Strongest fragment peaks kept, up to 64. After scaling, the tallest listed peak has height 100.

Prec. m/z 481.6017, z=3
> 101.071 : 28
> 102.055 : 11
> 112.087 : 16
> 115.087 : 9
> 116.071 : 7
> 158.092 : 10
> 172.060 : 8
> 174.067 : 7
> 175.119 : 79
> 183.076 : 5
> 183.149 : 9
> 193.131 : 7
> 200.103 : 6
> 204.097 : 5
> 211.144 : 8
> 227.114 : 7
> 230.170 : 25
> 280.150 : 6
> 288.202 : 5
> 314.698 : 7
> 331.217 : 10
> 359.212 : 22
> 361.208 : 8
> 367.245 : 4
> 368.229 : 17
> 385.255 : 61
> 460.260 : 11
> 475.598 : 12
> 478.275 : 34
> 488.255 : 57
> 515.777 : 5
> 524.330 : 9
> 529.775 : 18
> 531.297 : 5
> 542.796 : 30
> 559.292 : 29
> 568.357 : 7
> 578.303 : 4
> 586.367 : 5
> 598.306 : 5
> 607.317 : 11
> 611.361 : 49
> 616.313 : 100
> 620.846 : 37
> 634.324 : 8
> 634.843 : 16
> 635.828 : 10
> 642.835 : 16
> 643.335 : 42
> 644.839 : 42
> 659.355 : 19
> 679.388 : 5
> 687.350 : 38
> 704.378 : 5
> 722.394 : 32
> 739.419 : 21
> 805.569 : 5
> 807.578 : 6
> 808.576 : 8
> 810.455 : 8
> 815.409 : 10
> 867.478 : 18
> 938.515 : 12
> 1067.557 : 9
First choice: (+229.16)-EEAGAQSRPLR
Reliability: very strong, 99%
PTMs: a TMT 6/10/11-plex tag on the N-terminus | Molecular formula: C57[13C]4H104N19[15N]O20 | Precursor error: -0.5 ppm | Bonds covered: 9 of 10 | Measured neutral mass: 1441.783 Da
Peak identities: Q immonium = 101.07, E immonium = 102.06, R-NH3 immonium = 112.09, y1-NH3+ = 158.09, y1+ = 175.12, internal PL-CO = 183.15, y3++ = 193.13, internal AQ = 200.10, internal PL = 211.14, cleaved tag = 230.17, y2+ = 288.20, y5++ = 314.70, a1+ = 331.22, b1+ = 359.21, y3-H2O+ = 367.25, y3-NH3+ = 368.23, y3+ = 385.26, a2+ = 460.26, prec-H2O+++ = 475.60, y9++ = 478.28, b2+ = 488.26, y4-NH3+ = 524.33, b8++ = 529.78, a3+ = 531.30, y10++ = 542.80, b3+ = 559.29, b9++ = 578.30, b4-H2O+ = 598.31, y5-NH3+ = 611.36, b4+ = 616.31, b10++ = 634.84, a5+ = 659.36, b5+ = 687.35, y6-NH3+ = 739.42, y7-NH3+ = 810.46, b6+ = 815.41, y8-NH3+ = 867.48, y9-NH3+ = 938.52, y10-NH3+ = 1067.56

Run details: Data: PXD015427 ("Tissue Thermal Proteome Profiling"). The sample was prepared from Rattus norvegicus. Digestion was done with trypsin. Measured on Q Exactive (HCD).